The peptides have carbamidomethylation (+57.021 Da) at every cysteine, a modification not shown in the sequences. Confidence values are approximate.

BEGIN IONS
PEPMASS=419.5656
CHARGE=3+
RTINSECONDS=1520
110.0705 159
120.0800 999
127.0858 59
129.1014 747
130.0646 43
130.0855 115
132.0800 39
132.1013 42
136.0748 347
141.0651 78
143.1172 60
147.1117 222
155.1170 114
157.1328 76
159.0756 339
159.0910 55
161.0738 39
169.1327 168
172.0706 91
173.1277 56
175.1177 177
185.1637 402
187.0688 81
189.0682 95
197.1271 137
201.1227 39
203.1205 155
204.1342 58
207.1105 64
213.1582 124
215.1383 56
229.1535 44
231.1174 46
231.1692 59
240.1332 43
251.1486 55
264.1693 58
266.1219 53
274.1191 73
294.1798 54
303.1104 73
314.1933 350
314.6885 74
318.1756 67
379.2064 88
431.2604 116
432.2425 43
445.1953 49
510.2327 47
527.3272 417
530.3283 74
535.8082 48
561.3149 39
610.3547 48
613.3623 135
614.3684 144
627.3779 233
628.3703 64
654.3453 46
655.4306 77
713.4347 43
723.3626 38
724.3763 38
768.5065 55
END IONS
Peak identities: y1 = 175.1177; y5 = 527.3272; y5 2+ = 264.1693; y6 = 655.4306; y7 = 768.5065; y10 2+ = 535.8082; b2 = 187.0688; a2 = 159.0756
Interpretation: DAGNMLKPALAR 60%

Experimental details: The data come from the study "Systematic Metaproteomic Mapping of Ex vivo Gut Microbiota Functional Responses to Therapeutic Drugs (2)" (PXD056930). The digesting enzyme was trypsin. MS/MS on Orbitrap Exploris 480, fragmentation by HCD.